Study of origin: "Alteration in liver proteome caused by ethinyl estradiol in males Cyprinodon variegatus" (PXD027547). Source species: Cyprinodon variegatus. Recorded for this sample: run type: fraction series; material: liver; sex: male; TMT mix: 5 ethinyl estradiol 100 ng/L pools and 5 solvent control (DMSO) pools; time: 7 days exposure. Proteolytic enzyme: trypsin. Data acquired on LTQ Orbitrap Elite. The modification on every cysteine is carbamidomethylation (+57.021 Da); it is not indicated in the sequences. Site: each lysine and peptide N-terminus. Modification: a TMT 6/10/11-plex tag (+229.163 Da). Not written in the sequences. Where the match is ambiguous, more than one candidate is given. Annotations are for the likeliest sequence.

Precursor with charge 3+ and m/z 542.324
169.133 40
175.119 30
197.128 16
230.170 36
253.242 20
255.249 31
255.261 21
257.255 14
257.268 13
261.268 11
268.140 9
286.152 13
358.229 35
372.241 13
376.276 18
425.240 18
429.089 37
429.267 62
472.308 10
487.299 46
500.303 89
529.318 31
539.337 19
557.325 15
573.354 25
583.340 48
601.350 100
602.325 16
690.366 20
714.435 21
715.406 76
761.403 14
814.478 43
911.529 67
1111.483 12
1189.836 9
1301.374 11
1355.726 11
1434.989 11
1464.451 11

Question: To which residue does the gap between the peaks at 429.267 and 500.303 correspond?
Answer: The separation is 71.036, consistent with alanine (A) at residue mass 71.037.

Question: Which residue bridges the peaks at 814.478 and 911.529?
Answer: Subtraction gives 97.051, which matches the residue mass of proline (P) (97.053).

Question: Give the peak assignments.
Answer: 175.119 y1 | 487.299 y4 | 602.325 y5 | 715.406 y6 | 814.478 y7 | 911.529 y8 | 358.229 b1 | 429.267 b2 | 500.303 b3 | 601.350 b4 | 714.435 b5 | 286.152 y2-NH3 | 583.340 b4-H2O | 472.308 a3 | 573.354 a4 | 169.133 int PV-CO | 197.128 int PV | 425.240 int PVLD | 230.170 cleaved tag

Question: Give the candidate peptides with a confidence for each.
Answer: {"QAATIPVLDLAQR": 0.99}

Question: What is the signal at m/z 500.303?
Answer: m/z 500.303, ion b3, the first 3 residues (QAA), charge 1+.

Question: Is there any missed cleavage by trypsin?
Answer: Zero missed sites.

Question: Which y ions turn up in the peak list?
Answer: y1, y4, y5, y6, y7 and y8.

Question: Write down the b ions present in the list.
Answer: b1, b2, b3, b4 and b5.